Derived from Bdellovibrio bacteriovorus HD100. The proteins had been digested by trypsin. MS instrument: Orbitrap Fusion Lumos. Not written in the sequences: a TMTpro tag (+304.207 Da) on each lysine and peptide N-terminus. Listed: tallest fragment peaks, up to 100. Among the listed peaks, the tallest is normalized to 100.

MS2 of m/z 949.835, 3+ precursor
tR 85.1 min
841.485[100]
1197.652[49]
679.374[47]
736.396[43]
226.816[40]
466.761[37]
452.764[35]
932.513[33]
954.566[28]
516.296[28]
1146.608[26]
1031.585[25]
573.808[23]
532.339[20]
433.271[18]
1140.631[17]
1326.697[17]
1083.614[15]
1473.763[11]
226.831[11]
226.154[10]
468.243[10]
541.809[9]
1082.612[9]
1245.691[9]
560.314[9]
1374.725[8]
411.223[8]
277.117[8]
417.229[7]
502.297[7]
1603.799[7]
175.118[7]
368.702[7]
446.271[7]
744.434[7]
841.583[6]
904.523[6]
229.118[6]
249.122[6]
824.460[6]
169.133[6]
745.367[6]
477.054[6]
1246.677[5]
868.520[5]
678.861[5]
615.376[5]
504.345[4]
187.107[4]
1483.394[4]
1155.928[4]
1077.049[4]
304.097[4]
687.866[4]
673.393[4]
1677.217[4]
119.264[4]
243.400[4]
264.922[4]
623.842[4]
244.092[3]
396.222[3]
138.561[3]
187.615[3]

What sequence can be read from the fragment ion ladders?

In neutral form, the 3+ precursor at m/z 949.835 has a mass of 2846.483 Da.

y series, read from the C-terminus, beginning at water plus a proton (19.018):
y1 175.118: +156.100 = R
y? 446.271: +271.153 = an unread stretch
y? 560.314: +114.043 = N
y? 673.393: +113.079 = L/I
y? 744.434: +71.041 = A
y? 841.485: +97.051 = P
y? 954.566: +113.081 = L/I
y? 1083.614: +129.048 = E
y? 1140.631: +57.017 = G
y? 1197.652: +57.021 = G
y? 1326.697: +129.045 = E
y? 1473.763: +147.066 = F
From the last y ion to the whole peptide (MH+): 1373.73 = an unread stretch

Beginning at a proton (1.007), read the b ions from the N-terminus:
b1 433.271: +432.264 = Q with the terminal +304.21
b2 532.339: +99.068 = V
b3 679.374: +147.035 = M(+15.99)
b4 736.396: +57.022 = G
b6 932.513: +196.117 = a mass that would fit P + V
b7 1031.585: +99.072 = V
b8 1146.608: +115.023 = D
b10 1374.725: +228.117 = a mass that would fit D + L/I, or E + V

Sequence with mass gaps: QVM[Oxidation]G{196.117}VD{228.117}FEGGELPALN{271.153}R. L = Leu or Ile.

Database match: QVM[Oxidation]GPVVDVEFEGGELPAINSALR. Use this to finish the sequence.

196.117 = PV (calculated 196.121)
228.117 = VE (calculated 228.111)
271.153 = SAL (calculated 271.153)
The whole peptide comes to 2846.481 Da, against 2846.483 measured.

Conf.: confident
Assigned peaks: 175.118 (y1), 229.118 (int. VE), 244.092 (int. EGG), 249.122 (int. EF-CO), 277.117 (int. EF), 396.222 (int. PAIN), 411.223 (int. PVVD), 433.271 (b1), 446.271 (y4), 504.345 (a2), 532.339 (b2), 560.314 (y5), 615.376 (b3-CH4SO), 673.393 (y6), 679.374 (b3), 736.396 (b4), 744.434 (y7), 824.460 (y8-NH3), 841.485 (y8), 868.520 (b6-CH4SO), 904.523 (a6), 932.513 (b6), 954.566 (y9), 1031.585 (b7), 1082.612 (b8-CH4SO), 1083.614 (y10), 1140.631 (y11), 1146.608 (b8), 1197.652 (y12), 1326.697 (y13), 1374.725 (b10), 1473.763 (y14)